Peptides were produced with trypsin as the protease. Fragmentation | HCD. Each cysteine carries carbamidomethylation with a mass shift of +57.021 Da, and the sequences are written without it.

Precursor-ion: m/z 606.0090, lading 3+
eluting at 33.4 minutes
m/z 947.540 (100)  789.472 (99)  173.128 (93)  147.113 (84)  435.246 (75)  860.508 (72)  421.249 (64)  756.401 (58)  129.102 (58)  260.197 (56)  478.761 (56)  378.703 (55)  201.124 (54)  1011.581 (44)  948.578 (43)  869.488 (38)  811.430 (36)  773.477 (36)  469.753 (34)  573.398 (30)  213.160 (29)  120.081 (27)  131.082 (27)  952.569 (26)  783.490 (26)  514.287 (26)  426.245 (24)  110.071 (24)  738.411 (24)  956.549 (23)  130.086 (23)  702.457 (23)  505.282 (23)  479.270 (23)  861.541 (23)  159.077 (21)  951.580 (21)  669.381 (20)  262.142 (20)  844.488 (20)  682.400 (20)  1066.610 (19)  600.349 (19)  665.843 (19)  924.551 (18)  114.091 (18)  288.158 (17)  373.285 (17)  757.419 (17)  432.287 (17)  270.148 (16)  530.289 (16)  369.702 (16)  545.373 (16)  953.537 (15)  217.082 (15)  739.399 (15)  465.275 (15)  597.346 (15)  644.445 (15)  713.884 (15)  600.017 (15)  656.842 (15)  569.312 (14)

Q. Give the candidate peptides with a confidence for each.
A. KPRGTESLSASESLILK
Assignment confidence: 0.99

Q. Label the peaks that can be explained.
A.
m/z 129.102: y1-H2O
m/z 130.086: y1-NH3
m/z 131.082: int GT-CO
m/z 147.113: y1
m/z 159.077: int GT
m/z 173.128: int SL-CO
m/z 201.124: int SL
m/z 217.082: int ES
m/z 260.197: y2
m/z 270.148: int SLS-H2O
m/z 288.158: int SLS
m/z 369.702: b7-H2O++
m/z 373.285: y3
m/z 378.703: b7++
m/z 426.245: b8-H2O++
m/z 435.246: b8++
m/z 465.275: y9-H2O++
m/z 469.753: b9-H2O++
m/z 478.761: b9++
m/z 505.282: b10-H2O++
m/z 514.287: b10++
m/z 573.398: y5
m/z 756.401: b7
m/z 789.472: y7
m/z 860.508: y8
m/z 869.488: b8
m/z 947.540: y9